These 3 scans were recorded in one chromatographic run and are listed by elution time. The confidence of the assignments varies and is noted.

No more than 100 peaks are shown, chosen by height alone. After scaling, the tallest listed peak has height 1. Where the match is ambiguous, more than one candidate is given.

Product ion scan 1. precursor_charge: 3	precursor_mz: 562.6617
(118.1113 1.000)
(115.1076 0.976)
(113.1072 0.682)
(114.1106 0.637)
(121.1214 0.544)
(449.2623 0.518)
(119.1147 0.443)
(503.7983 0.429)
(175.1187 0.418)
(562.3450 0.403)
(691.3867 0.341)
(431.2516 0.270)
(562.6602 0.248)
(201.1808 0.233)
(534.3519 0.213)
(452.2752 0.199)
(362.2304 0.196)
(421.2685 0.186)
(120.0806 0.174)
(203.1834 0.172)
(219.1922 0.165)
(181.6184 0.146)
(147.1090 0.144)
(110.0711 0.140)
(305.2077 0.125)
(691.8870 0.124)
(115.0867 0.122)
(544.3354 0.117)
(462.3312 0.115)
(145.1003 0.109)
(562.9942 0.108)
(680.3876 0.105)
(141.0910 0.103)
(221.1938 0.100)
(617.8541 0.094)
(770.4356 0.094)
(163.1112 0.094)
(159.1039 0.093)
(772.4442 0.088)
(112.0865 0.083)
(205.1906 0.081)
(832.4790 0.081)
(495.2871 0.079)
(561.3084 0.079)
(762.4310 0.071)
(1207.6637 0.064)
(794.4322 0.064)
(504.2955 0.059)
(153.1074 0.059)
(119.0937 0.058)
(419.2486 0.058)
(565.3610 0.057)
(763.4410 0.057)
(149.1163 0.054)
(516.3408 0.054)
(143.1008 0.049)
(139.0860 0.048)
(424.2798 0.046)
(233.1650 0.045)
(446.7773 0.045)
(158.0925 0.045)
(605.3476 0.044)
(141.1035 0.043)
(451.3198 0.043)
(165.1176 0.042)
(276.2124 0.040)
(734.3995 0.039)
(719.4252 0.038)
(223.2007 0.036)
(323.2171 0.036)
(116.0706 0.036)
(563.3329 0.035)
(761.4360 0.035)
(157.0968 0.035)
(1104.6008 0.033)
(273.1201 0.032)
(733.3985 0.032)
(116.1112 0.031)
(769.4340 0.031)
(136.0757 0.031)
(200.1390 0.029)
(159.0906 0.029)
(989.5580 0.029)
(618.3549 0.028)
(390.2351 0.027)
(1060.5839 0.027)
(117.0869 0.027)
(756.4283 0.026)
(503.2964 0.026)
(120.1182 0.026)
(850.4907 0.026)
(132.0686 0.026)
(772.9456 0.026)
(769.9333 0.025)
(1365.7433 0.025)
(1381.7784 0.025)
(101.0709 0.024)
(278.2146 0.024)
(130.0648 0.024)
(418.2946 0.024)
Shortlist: {"[iTRAQ8plex]-FIDNLK[iTRAQ8plex]D[Carbamidomethyl]R": 0.70}
Ions assigned: 175.1187 y1 | 390.2351 y3++ | 446.7773 y4++ | 503.7983 y5++ | 617.8541 y7++ | 452.2752 b1 | 565.3610 b2 | 680.3876 b3 | 794.4322 b4 | 756.4283 b7++ | 158.0925 y1-NH3 | 762.4310 y3-NH3 | 989.5580 y5-NH3 | 495.2871 y5-NH3++ | 1104.6008 y6-NH3 | 424.2798 a1 | 562.6602 precursor+++ | 832.4790 int(NLK[iTRAQ8plex]D[Carbamidomethyl]) | 112.0865 imm. R-NH3 | 113.1072 reporter | 114.1106 reporter | 115.1076 reporter | 116.1112 reporter | 118.1113 reporter | 119.1147 reporter | 120.1182 reporter | 121.1214 reporter | 504.2955 y5++ M+1 | 562.9942 precursor+++ M+1 | 563.3329 precursor+++ M+2 | 618.3549 y7++ M+1 | 763.4410 y3-NH3 M+1

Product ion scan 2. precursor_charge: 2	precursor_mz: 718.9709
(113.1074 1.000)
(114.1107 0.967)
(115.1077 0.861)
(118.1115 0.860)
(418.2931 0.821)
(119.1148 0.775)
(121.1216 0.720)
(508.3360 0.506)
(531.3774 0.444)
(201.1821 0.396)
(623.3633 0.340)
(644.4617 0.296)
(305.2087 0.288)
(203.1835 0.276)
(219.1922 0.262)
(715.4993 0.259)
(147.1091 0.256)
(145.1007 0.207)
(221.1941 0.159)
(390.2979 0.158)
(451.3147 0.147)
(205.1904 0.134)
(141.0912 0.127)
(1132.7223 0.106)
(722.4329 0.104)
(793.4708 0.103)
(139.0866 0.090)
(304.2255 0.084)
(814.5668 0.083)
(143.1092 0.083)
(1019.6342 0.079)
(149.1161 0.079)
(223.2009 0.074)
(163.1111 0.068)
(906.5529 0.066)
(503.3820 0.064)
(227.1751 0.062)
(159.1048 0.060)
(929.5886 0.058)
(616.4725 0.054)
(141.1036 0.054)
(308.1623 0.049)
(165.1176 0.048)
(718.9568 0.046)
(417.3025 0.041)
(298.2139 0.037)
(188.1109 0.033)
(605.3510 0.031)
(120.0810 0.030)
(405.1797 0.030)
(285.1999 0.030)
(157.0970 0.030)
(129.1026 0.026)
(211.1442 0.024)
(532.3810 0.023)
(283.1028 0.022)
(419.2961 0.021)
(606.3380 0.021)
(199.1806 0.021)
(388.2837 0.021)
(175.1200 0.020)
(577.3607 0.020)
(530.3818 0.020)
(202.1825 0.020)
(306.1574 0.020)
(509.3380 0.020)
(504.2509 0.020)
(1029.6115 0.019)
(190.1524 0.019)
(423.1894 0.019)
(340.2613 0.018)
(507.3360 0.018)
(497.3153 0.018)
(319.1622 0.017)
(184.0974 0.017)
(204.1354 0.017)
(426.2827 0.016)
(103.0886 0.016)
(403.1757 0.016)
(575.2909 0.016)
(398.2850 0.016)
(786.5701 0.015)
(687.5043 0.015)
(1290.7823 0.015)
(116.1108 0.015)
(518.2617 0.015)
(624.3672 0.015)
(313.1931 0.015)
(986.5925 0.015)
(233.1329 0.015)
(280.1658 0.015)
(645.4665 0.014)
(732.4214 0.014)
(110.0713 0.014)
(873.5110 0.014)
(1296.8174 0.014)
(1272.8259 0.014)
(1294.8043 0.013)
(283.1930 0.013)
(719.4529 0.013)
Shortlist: {"[iTRAQ8plex]-ILLAVN[Deamidated]GK[iTRAQ8plex]": 0.99}
Mods: an iTRAQ 8-plex tag on the N-terminus, deamidation on N6 and an iTRAQ 8-plex tag on K8; Chemical formula: C52[13C]14H117N15[15N]2O17; Share of listed intensity explained: 72%
Ions assigned: 451.3147 y1 | 508.3360 y2 | 623.3633 y3 | 722.4329 y4 | 793.4708 y5 | 906.5529 y6 | 1019.6342 y7 | 418.2931 b1 | 531.3774 b2 | 644.4617 b3 | 715.4993 b4 | 814.5668 b5 | 929.5886 b6 | 605.3510 y3-H2O | 606.3380 y3-NH3 | 390.2979 a1 | 503.3820 a2 | 616.4725 a3 | 687.5043 a4 | 786.5701 a5 | 199.1806 int(LL-CO) | 227.1751 int(LL) | 305.2087 cleaved tag | 113.1074 reporter | 114.1107 reporter | 115.1077 reporter | 116.1108 reporter | 118.1115 reporter | 119.1148 reporter | 121.1216 reporter | 419.2961 b1 M+1 | 509.3380 y2 M+1 | 532.3810 b2 M+1 | 624.3672 y3 M+1 | 645.4665 b3 M+1

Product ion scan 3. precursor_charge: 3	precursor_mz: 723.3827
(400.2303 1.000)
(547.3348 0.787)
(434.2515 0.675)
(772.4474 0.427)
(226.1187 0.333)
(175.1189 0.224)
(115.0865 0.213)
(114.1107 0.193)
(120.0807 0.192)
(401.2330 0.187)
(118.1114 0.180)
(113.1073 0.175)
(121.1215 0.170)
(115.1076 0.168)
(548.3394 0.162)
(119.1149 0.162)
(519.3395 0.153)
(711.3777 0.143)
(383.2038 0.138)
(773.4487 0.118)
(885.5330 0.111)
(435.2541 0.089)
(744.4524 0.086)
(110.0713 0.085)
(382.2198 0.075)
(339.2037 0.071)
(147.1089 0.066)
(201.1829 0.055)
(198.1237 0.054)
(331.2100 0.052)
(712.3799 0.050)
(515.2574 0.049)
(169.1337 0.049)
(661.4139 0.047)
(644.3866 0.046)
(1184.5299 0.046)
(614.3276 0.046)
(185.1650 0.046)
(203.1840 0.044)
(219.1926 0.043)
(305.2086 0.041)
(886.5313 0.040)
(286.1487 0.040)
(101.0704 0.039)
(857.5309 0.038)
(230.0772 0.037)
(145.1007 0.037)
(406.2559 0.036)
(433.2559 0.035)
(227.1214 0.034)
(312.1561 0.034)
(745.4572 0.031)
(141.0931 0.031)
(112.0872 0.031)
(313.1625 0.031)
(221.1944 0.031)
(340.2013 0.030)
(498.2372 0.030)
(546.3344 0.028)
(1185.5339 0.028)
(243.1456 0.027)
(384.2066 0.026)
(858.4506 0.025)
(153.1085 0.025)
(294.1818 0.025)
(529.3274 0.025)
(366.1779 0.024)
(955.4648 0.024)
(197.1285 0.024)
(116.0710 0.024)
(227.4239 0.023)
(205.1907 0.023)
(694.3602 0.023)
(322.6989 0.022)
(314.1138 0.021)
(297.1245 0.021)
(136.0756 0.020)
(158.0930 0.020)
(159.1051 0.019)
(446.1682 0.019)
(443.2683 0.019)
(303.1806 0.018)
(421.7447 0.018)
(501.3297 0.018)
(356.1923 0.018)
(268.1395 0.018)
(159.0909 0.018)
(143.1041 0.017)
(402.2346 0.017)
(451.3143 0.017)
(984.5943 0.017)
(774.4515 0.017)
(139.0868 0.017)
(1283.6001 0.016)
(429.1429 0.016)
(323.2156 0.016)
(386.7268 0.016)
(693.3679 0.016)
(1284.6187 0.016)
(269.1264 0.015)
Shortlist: {"[iTRAQ8plex]-ELPQLVNDN[Ammonia-loss]FPVDPQR": 0.50, "[iTRAQ8plex]-ELPQLVN[Ammonia-loss]DNFPVDPQR": 0.20}
The doubt is over which residue is modified.
Ions assigned (top candidate): 175.1189 y1 | 303.1806 y2 | 400.2303 y3 | 515.2574 y4 | 614.3276 y5 | 711.3777 y6 | 356.1923 y6++ | 858.4506 y7 | 955.4648 y8 | 1184.5299 y10 | 1283.6001 y11 | 434.2515 b1 | 547.3348 b2 | 644.3866 b3 | 772.4474 b4 | 885.5330 b5 | 984.5943 b6 | 158.0930 y1-NH3 | 286.1487 y2-NH3 | 382.2198 y3-H2O | 383.2038 y3-NH3 | 498.2372 y4-NH3 | 693.3679 y6-H2O | 694.3602 y6-NH3 | 529.3274 b2-H2O | 406.2559 a1 | 519.3395 a2 | 744.4524 a4 | 169.1337 int(PV-CO) | 197.1285 int(PV) | 198.1237 int(PQ-CO) | 226.1187 int(PQ) | 230.0772 int(ND) | 312.1561 int(PVD) | 339.2037 int(LPQ) | 101.0704 imm. Q | 112.0872 imm. R-NH3 | 113.1073 reporter | 114.1107 reporter | 115.1076 reporter | 118.1114 reporter | 119.1149 reporter | 121.1215 reporter | 227.1214 int(PQ) M+1 | 384.2066 y3-NH3 M+1 | 401.2330 y3 M+1 | 402.2346 y3 M+2 | 435.2541 b1 M+1 | 548.3394 b2 M+1 | 712.3799 y6 M+1 | 745.4572 a4 M+1 | 773.4487 b4 M+1 | 774.4515 b4 M+2 | 886.5313 b5 M+1 | 1185.5339 y10 M+1

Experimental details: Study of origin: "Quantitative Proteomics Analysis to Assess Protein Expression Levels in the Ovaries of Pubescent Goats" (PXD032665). Organism: Capra hircus. Sample details: strain: Anhui white goat; material: ovary; itraq mix: prepubertal and pubertal ovaries. Digestion protease: trypsin. Data acquired on Q Exactive HF.